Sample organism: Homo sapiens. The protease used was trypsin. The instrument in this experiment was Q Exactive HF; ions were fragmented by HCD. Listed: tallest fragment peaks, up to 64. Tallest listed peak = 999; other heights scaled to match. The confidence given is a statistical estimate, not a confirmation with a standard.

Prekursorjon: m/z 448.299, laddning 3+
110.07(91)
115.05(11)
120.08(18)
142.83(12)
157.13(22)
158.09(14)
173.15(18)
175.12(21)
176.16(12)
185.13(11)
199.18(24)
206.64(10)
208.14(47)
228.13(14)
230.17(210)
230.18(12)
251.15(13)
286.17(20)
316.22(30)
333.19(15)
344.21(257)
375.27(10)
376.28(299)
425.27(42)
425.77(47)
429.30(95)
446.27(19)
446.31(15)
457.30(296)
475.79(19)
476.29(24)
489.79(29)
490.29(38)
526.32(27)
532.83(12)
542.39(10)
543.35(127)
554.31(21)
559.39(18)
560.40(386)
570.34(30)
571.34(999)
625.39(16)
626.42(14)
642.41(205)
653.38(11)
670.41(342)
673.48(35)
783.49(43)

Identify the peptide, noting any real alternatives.
[TMT6plex]-NLNVILAK[TMT6plex] [0.99]

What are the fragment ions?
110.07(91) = ?
115.05(11) = ?
120.08(18) = ?
142.83(12) = ?
157.13(22) = internal LA-CO
158.09(14) = ?
173.15(18) = ?
175.12(21) = ?
176.16(12) = ?
185.13(11) = internal LA
199.18(24) = ?
206.64(10) = ?
208.14(47) = ?
228.13(14) = internal LN
230.17(210) = tag ion
230.18(12) = ?
251.15(13) = ?
286.17(20) = ?
316.22(30) = a(1)
333.19(15) = ?
344.21(257) = b(1)
375.27(10) = ?
376.28(299) = y(1)
425.27(42) = ?
425.77(47) = ?
429.30(95) = a(2)
446.27(19) = ?
446.31(15) = ?
457.30(296) = b(2)
475.79(19) = ?
476.29(24) = ?
489.79(29) = ?
490.29(38) = ?
526.32(27) = ?
532.83(12) = ?
542.39(10) = y(3)-H2O
543.35(127) = a(3)
554.31(21) = b(3)-NH3
559.39(18) = ?
560.40(386) = y(3)
570.34(30) = ?
571.34(999) = b(3)
625.39(16) = ?
626.42(14) = ?
642.41(205) = a(4)
653.38(11) = b(4)-NH3
670.41(342) = b(4)
673.48(35) = y(4)
783.49(43) = b(5)

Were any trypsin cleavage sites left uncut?
None present.

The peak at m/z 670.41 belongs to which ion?
That peak, m/z 670.41, is b(4): the first 4 residues (NLNV), charge 1+.

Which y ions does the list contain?
y1, y3 and y4.